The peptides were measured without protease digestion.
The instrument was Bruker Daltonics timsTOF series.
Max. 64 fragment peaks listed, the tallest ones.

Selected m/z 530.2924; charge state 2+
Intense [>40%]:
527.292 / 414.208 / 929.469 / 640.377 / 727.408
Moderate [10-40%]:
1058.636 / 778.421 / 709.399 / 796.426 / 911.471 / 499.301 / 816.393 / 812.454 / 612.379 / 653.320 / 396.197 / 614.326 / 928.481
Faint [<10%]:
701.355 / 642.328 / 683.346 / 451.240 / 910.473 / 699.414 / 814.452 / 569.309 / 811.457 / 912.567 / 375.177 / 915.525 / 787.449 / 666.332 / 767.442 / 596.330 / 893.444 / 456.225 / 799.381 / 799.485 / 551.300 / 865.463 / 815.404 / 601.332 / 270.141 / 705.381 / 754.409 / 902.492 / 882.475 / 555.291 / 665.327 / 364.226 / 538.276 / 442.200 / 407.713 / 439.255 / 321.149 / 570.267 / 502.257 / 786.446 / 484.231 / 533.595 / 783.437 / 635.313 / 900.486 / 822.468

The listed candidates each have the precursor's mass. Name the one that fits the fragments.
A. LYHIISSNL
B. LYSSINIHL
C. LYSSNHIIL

A (LYHIISSNL).

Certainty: 99%
Ion assignments: 527.292 [b4+], 414.208 [b3+], 929.469 [y8-NH3+], 640.377 [b5+], 727.408 [b6+], 709.399 [b6-H2O+], 796.426 [b7-H2O+], 911.471 [b8-NH3+], 499.301 [a4+], 612.379 [a5+], 396.197 [b3-H2O+], 928.481 [b8+], 910.473 [b8-H2O+], 699.414 [a6+], 814.452 [b7+], 456.225 [b8-NH3++], 364.226 [internal HII], 407.713 [b7++], 786.446 [a7+], 783.437 [y7+], 900.486 [a8+]